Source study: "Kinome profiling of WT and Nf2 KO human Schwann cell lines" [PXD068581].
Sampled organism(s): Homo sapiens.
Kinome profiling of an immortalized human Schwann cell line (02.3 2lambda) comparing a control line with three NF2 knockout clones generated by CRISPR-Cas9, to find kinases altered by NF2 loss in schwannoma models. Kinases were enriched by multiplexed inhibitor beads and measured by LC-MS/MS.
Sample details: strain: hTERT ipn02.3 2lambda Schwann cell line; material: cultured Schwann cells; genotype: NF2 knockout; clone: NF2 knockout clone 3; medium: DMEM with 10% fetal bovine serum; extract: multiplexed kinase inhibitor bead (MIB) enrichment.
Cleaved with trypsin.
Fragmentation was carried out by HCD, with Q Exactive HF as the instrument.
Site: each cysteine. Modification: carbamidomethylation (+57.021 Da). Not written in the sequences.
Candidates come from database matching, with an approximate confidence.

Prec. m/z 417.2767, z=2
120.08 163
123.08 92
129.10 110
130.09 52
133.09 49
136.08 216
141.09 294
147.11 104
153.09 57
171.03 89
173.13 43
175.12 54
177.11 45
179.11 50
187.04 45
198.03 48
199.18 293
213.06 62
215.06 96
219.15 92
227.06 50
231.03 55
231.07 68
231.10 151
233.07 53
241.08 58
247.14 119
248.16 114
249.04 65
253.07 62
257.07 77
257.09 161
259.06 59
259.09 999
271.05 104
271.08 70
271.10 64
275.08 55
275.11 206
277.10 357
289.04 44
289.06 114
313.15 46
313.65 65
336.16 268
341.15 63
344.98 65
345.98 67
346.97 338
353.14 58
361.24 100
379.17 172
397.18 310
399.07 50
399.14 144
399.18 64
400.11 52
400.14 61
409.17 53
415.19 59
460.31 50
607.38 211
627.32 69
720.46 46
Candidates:
1. LIFVLTK (0.90)
Mods: none | Molecular formula: C42H72N8O9 | Monoisotopic mass: 832.5422 Da | Explained intensity: 16%
Peak assignments:
120.08 163 imm. F
123.08 92 none
129.10 110 y1-H2O+
130.09 52 y1-NH3+
133.09 49 none
136.08 216 none
141.09 294 none
147.11 104 y1+
153.09 57 none
171.03 89 none
173.13 43 none
175.12 54 none
177.11 45 none
179.11 50 none
187.04 45 none
198.03 48 none
199.18 293 a2+
213.06 62 none
215.06 96 none
219.15 92 none
227.06 50 none
231.03 55 none
231.07 68 none
231.10 151 none
233.07 53 none
241.08 58 none
247.14 119 none
248.16 114 y2+
249.04 65 none
253.07 62 none
257.07 77 none
257.09 161 none
259.06 59 none
259.09 999 none
271.05 104 none
271.08 70 none
271.10 64 none
275.08 55 none
275.11 206 none
277.10 357 none
289.04 44 none
289.06 114 none
313.15 46 none
313.65 65 none
336.16 268 none
341.15 63 none
344.98 65 none
345.98 67 none
346.97 338 none
353.14 58 none
361.24 100 y3+
379.17 172 none
397.18 310 none
399.07 50 none
399.14 144 none
399.18 64 none
400.11 52 none
400.14 61 none
409.17 53 none
415.19 59 none
460.31 50 y4+
607.38 211 y5+
627.32 69 none
720.46 46 y6+